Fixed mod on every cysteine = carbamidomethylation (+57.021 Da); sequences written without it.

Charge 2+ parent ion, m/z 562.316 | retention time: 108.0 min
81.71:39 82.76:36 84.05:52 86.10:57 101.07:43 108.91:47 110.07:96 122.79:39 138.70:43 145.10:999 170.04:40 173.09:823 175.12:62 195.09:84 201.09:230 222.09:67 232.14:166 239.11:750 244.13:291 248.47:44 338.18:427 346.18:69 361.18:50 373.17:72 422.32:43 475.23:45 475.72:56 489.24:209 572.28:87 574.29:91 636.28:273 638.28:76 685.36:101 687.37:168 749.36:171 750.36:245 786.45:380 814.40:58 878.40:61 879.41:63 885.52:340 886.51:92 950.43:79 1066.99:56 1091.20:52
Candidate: THVVLVENGR (firm)
Formula: C48H82N16O15; Explained intensity: 37%; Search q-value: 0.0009; Protein's organism: Helicobacter pylori; Measured neutral mass: 1122.617 Da; Stretches of unproven order: T1-H2
Fragment matches: 239.11 = b2 | 338.18 = b3 | 786.45 = y7 | 885.52 = y8 | 687.37 = y6 | 232.14 = y2 | 110.07 = imm. H | 574.29 = y5 | 346.18 = y3 | 175.12 = y1 | 86.10 = imm. L/I | 84.05 = imm. E-H2O | 475.23 = y4
Further peaks fit a co-eluting peptide: TAAELM[Oxidation]QEGR [z=2] - 173.09 = b2 | 244.13 = b3 | 361.18 = y3 | 373.17 = b4 | 489.24 = y4 | 636.28 = y5 | 749.36 = y6 | 878.40 = y7

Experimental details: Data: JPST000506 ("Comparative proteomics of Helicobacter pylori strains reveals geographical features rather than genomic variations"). Sample details: organism: Helicobacter pylori. Digest: trypsin.